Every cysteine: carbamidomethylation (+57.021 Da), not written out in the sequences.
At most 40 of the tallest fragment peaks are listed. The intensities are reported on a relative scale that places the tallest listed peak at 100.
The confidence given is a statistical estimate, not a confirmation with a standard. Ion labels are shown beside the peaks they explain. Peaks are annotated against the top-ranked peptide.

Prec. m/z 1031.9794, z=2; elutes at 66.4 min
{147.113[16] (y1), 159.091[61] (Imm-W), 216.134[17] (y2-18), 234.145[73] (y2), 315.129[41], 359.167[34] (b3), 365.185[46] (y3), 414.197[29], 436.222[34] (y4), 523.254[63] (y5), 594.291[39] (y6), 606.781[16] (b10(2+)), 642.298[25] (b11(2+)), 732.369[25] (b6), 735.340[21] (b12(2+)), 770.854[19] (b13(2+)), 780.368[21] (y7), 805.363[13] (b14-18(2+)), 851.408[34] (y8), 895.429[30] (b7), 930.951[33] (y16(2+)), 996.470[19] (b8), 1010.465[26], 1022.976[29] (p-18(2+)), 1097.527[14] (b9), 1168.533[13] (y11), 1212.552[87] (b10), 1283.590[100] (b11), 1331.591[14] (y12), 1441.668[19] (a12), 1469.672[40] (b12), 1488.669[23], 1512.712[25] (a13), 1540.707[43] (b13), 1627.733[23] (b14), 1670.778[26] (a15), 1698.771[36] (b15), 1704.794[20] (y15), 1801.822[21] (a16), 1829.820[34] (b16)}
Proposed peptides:
#1 SDRPYLYTTDAWASAMSK: almost certain, 99%
Precursor error: -1.1 ppm
Cleavages seen: 14 of 17
Residues the ladder does not order: S1-D2, P4-L6

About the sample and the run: The sample comes from Segatella baroniae B14. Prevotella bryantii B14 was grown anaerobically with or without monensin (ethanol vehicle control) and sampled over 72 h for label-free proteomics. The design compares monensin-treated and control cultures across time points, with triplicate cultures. Sample details: strain: B14; material: cells; medium: M2-B. enzyme=trypsin. Instrument used: Q Exactive HF. Fragmentation used: HCD.